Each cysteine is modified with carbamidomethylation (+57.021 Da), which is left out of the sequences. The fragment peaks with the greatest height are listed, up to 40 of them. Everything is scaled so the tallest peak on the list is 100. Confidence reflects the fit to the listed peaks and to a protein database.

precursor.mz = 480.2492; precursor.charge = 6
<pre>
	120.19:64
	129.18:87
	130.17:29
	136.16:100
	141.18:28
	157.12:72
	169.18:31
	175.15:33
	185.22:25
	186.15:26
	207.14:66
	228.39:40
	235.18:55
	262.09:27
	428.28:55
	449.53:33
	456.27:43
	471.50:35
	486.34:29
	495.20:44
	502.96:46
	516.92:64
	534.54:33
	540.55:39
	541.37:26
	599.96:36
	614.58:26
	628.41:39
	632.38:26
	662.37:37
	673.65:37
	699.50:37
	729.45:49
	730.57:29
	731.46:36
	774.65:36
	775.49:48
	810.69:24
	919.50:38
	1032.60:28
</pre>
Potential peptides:
* AYATGPDKDLLLASDFNIKNPHYGQK (90%)
Mods: none | Calculated mass: 2875.4505 Da | Error: +0.4 ppm | Intensity explained: 50% | Bond coverage: 11 of 25 | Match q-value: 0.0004 | Observed mass: 2875.452 Da | Stretches of unproven order: A1-Y2, A3-D9, S14-D15, N17-I18, K19-N20, Y23-K26
Interpreted peaks: 495.20 = y4 | 632.38 = y5 | 729.45 = y6 | 486.34 = y8++ | 599.96 = y10++ | 673.65 = y11++ | 774.65 = y13++ | 540.55 = y14+++ | 235.18 = b2 | 919.50 = b9 | 1032.60 = b10 | 129.18 = y1-H2O | 207.14 = a2 | 516.92 = b10++ or y13+++ | 120.19 = immonium F | 136.16 = immonium Y | 730.57 = y6 13C

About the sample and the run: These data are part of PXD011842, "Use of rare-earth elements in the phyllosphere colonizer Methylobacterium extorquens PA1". Sample organism: Methylorubrum extorquens PA1. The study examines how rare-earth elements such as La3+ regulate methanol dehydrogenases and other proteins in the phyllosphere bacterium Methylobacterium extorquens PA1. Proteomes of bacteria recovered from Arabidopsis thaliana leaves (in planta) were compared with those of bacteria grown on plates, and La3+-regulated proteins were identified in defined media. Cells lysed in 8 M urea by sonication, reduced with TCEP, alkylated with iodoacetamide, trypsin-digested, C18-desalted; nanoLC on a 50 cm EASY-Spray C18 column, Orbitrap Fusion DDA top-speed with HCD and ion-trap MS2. The sample: strain: PA1; material: bacterial cells. The proteins had been digested by trypsin. MS/MS on Orbitrap Fusion, fragmentation by HCD. Fragment tolerance: 0.5 m/z.